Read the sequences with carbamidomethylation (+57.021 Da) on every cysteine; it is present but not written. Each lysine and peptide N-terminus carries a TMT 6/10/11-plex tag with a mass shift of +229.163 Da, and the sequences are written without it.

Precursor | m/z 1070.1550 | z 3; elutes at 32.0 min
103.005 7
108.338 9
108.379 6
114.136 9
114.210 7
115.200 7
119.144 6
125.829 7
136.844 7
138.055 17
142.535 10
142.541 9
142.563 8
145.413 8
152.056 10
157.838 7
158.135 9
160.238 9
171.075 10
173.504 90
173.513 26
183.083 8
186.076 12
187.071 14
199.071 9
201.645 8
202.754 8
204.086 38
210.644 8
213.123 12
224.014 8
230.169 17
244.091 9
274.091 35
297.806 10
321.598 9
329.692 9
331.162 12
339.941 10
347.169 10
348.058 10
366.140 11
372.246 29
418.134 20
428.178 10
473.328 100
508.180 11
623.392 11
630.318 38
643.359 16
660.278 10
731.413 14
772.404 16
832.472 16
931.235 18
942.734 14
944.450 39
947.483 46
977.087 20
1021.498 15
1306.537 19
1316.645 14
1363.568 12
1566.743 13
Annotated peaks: 473.328: y2, 947.483: y6, 944.450: b8, 630.318: y10²⁺, 372.246: b2, 1306.537: b11, 230.169: cleaved tag, 772.404: b6, 832.472: y5, 643.359: b5, 1316.645: y11, 731.413: y4, 1363.568: b12, 428.178: PGSAD internal
Call: AAPSSEGDSCDGVEATEGPGSADTEEPK (90%)
Modified residues: only the fixed ones | Elemental formula: C124[13C]8H208N32[15N]2O56S | Explained intensity: 37% | Backbone bonds with an ion: 12 of 27 | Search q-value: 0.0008 | Protein's organism: Homo sapiens | Precursor neutral mass: 3207.443 Da | Stretches of unproven order: A1-A2, P3-S5, G7-D8, S9-D11, V13-E17, P19-A22, P27-K28

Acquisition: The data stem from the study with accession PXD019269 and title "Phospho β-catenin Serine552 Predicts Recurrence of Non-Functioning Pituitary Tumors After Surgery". Species: Homo sapiens. Conditions of this sample: material: pituitary tumour tissue; clinical group: non-functioning pituitary tumour; extract: TiO2 phosphopeptide enrichment; tmt channels: non-invasive/non-recurrent (126), invasive (127, 129), recurrent (130); fraction: bRPLC fraction 2. Peptides were produced with trypsin as the protease. Instrument: LTQ Orbitrap, HCD.